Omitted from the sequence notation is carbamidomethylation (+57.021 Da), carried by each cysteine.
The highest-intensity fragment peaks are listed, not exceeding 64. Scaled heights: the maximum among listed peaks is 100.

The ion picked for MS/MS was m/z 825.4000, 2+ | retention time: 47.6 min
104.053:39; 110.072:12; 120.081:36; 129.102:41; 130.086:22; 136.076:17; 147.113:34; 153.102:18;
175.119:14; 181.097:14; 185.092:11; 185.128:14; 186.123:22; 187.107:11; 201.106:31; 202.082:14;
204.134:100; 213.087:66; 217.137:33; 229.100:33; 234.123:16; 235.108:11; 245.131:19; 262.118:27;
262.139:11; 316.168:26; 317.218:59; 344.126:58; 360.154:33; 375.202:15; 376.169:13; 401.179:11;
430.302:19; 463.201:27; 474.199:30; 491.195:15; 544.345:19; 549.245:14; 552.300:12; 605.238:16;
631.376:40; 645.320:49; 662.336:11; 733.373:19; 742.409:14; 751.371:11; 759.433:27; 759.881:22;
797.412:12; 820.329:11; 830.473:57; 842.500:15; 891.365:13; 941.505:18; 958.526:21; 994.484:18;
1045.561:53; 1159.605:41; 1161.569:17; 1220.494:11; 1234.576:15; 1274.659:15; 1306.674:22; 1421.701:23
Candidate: MPDFNSQAQSNLLGK, 99%
Modified residues: none
Share of listed intensity explained: 74%
From protein: Motor neuron and pancreas homeobox protein 1 (MNX1, P50219)
Peak assignments:
| m/z | ion |
|---|---|
| 104.05 | imm. M |
| 120.08 | imm. F |
| 129.10 | y1-18 |
| 130.09 | y1-17 |
| 147.11 | y1 |
| 185.09 | internal PD-28 |
| 186.12 | y2-18 |
| 187.11 | y2-17 |
| 201.11 | a2 |
| 202.08 | internal NS |
| 204.13 | y2 |
| 213.09 | internal PD |
| 229.10 | b2 |
| 234.12 | internal FN-28 |
| 262.12 | internal FN |
| 317.22 | y3 |
| 344.13 | b3 |
| 360.15 | internal PDF |
| 401.18 | internal NSQA |
| 430.30 | y4 |
| 463.20 | a4 |
| 474.20 | internal PDFN |
| 491.20 | b4 |
| 544.35 | y5 |
| 605.24 | b5 |
| 631.38 | y6 |
| 742.41 | y7-17 |
| 751.37 | y14-17^2 |
| 759.43 | y7 |
| 759.88 | y14^2 |
| 820.33 | b7 |
| 830.47 | y8 |
| 891.37 | b8 |
| 941.51 | y9-17 |
| 958.53 | y9 |
| 1045.56 | y10 |
| 1159.61 | y11 |
| 1220.49 | b11 |
| 1306.67 | y12 |
| 1421.70 | y13 |

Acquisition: The specimen is from Homo sapiens. The sample: strain: HEK293; material: cells; extract: total proteome; method: SILAC labelling; fraction: 13. Protease: trypsin. Fragmentation by HCD.